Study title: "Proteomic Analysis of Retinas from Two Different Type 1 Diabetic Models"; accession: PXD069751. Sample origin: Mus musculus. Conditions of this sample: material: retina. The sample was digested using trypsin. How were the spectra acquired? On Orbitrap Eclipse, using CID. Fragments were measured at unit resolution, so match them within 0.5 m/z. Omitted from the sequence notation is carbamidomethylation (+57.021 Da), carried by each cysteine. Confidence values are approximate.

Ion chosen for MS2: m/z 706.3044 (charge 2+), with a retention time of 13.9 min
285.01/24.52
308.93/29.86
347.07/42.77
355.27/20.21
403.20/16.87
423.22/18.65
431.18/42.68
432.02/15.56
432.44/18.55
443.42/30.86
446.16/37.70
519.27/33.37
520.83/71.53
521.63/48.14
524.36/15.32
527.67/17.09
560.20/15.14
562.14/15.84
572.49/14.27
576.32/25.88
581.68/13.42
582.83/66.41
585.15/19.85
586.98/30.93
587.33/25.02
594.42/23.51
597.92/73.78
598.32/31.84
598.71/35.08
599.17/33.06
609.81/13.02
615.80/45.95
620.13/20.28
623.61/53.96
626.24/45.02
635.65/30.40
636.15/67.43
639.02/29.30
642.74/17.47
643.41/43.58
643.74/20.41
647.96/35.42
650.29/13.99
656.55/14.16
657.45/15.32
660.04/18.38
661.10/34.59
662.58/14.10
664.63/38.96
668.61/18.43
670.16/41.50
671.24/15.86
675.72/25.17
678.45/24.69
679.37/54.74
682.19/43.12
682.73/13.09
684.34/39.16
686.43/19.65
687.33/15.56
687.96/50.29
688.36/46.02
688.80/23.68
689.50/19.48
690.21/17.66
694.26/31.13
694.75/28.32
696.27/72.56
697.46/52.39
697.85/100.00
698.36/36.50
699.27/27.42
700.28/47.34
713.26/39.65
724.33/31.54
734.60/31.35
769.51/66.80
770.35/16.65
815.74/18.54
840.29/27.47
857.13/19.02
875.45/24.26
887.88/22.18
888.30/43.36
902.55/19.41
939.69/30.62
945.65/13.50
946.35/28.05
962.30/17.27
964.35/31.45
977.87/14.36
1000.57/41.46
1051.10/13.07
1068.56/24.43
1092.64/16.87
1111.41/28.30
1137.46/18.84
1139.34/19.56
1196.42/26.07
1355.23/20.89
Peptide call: SQQNNASYSCPR 99%
Modifications: only the fixed ones; Error: -0.3 ppm; Intensity explained: 12%; Bonds covered: 7 of 11; Organism: Mus musculus; Precursor neutral mass: 1410.594 Da; Residues whose order the peaks leave open: S1-Q2, C10-R12
Labelled peaks: 432.44: y3 | 519.27: y4 | 682.19: y5 | 769.51: y6 | 840.29: y7 | 1068.56: y9 | 1196.42: y10 | 599.17: y10^2 | 572.49: b5 | 643.41: b6 | 875.45: b8-H2O | 770.35: y6 iso1